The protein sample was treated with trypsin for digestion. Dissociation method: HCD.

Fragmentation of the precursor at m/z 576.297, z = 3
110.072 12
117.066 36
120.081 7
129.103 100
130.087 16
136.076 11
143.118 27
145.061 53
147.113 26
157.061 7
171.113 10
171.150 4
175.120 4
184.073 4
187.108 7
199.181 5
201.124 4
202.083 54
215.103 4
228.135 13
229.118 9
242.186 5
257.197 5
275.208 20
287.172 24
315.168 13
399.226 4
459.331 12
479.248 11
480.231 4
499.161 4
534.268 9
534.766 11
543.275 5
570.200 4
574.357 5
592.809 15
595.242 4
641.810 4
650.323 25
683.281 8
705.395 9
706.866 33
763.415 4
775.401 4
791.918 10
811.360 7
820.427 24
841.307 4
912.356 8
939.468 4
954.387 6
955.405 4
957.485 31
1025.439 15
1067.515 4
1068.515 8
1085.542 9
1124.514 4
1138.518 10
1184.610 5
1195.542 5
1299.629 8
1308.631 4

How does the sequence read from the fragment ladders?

The precursor ion (m/z 576.297, charge 3+) has a neutral mass of 1725.869 Da.

Reading the y ions from the C-terminus, with water plus a proton (19.018) as the start:
y1 147.113: +128.095 = K
y2 275.208: +128.095 = K
y4 459.331: +184.123 = maybe A + L/I; order not shown
y5 574.357: +115.026 = D
y6 705.395: +131.038 = M
y7 820.427: +115.032 = D
y8 957.485: +137.058 = H
y9 1085.542: +128.057 = Q
y10 1184.610: +99.068 = V
y11 1299.629: +115.019 = D
Gap from the last y ion to MH+: 427.25 = a gap (residues unknown)

Starting from a proton (1.007), the b series reads from the N-terminus:
b2 145.061: +144.054 = maybe G + S; order not shown
b3 202.083: +57.022 = G
b4 315.168: +113.085 = L/I
b6 543.275: +228.107 = maybe D + L/I, or E + V, or M + P; order not shown

b 315.168 plus y 1299.629 differs from the neutral mass plus two protons by 113.09 = L/I

Sequence with mass gaps: <gap 144.054>GLLDVQHDMD<gap 184.123>KK. Mass does not tell L from I, so L stands for either.

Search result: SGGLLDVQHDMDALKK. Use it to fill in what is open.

SG accounts for the 144.054 gap (calc. 144.053).
AL accounts for the 184.123 gap (calc. 184.121).
Total: 1725.872 Da calculated, 1725.869 Da from the precursor.

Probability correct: 99%
Ions assigned: H immonium 110.072; a2 117.066; y1-18 129.103; y1-17 130.087; internal-GL-28 143.118; b2 145.061; y1 147.113; internal-GL 171.113; b3-18 184.073; internal-DV-28 187.108; internal-LD-28 201.124; b3 202.083; internal-DV 215.103; internal-VQ 228.135; internal-LD 229.118; internal-LK 242.186; y2-18 257.197; y2 275.208; a4 287.172; b4 315.168; internal-GLLD 399.226; y4 459.331; y8^2 479.248; internal-HDMD 499.161; y9-18^2 534.268; y9-17^2 534.766; b6 543.275; y5 574.357; y10^2 592.809; y11-17^2 641.810; y11^2 650.323; y6 705.395; y12^2 706.866; y13^2 763.415; y14^2 791.918; y7 820.427; y8-18 939.468; y8 957.485; y9-17 1068.515; y9 1085.542; y10 1184.610; y11 1299.629